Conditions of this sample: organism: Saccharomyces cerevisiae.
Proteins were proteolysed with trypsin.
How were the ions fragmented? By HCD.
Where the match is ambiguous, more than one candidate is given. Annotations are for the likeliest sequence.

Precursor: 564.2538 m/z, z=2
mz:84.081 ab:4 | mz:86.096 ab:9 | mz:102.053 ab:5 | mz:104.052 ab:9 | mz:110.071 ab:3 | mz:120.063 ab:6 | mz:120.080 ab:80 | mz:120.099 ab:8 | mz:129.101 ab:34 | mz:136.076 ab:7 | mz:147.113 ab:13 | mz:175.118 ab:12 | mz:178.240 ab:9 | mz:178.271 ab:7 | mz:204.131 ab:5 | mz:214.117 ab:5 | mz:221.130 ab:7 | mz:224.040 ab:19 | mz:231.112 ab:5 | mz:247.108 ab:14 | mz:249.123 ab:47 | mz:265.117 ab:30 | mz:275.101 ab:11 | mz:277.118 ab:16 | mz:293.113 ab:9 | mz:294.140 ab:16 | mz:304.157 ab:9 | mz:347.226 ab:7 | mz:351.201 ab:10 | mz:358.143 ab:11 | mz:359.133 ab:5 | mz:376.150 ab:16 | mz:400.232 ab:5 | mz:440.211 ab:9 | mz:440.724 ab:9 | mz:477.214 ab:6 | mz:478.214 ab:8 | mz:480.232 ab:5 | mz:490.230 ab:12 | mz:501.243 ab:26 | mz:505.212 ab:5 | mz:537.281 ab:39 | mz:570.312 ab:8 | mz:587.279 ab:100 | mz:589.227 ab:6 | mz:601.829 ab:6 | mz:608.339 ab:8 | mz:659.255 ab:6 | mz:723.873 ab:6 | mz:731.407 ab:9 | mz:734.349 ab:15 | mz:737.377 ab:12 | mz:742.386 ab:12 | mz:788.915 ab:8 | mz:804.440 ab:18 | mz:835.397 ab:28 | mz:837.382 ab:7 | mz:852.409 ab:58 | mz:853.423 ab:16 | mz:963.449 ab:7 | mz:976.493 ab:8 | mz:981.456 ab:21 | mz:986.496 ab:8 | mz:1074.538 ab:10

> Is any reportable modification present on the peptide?
No, none to report.

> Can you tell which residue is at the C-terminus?
Arginine (R)

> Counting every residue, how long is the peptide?
9 amino acid residues.

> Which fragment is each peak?
a1 at 102.05, Imm-F at 120.08, Imm-Y at 136.08, y1 at 175.12, a2 at 265.12, b2-18 at 275.10, b2 at 293.11, y5^2+ at 294.14, y2 at 304.16, b3-18 at 376.15, y4 at 490.23, y5 at 587.28, y6 at 734.35, y7 at 835.40

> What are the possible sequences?
EYTFPGEER
Conf.: confident
Other contenders: none in contention

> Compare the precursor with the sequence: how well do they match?
With a calculated m/z of 564.2538, the error comes to 0.0 ppm.

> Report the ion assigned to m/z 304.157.
The identity of the m/z 304.157 peak is y2: the last 2 residues (ER), charge 1+.

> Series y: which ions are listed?
y1, y2, y4, y5, y6 and y7.